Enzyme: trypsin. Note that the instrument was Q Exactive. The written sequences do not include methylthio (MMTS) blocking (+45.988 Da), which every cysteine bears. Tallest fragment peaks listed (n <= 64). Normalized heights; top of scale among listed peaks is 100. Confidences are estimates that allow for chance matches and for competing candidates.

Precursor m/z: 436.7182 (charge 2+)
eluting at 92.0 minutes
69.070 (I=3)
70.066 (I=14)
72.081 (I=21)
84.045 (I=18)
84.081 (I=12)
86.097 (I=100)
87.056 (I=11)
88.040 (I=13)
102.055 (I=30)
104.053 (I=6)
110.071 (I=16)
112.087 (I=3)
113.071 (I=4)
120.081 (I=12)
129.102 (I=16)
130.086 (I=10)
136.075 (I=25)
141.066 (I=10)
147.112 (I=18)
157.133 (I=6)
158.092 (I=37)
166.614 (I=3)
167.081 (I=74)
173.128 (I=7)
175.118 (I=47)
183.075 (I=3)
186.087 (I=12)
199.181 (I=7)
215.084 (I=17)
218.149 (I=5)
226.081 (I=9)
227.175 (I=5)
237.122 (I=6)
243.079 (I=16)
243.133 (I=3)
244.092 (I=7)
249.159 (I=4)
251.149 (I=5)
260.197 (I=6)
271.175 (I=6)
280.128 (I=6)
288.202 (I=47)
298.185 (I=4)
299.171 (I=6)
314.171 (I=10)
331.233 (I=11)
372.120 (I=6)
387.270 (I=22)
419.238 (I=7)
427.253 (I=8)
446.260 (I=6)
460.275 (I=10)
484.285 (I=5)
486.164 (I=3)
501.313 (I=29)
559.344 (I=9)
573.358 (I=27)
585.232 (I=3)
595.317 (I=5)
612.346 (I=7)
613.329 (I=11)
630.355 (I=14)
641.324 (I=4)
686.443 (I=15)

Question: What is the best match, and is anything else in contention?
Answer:
#1 [Gln->pyro-Glu]-QMENVLR [firm]

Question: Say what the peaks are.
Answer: 72.081 imm. V, 84.045 a1, 86.097 imm. L/I, 87.056 imm. N, 102.055 imm. E, 104.053 imm. M, 112.087 imm. R-17, 158.092 y1-17, 175.118 y1, 215.084 a2, 226.081 int EN-18, 243.079 b2, 244.092 int EN, 271.175 y2-17, 288.202 y2, 372.120 b3, 387.270 y3, 484.285 y4-17, 486.164 b4, 501.313 y4, 585.232 b5, 612.346 y5-18, 613.329 y5-17, 630.355 y5

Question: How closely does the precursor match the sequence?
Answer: The computed m/z is 436.7184; the error is therefore -0.4 ppm.

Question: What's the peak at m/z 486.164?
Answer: The m/z 486.164 peak is b4, meaning the first 4 residues (QMEN), charge 1+.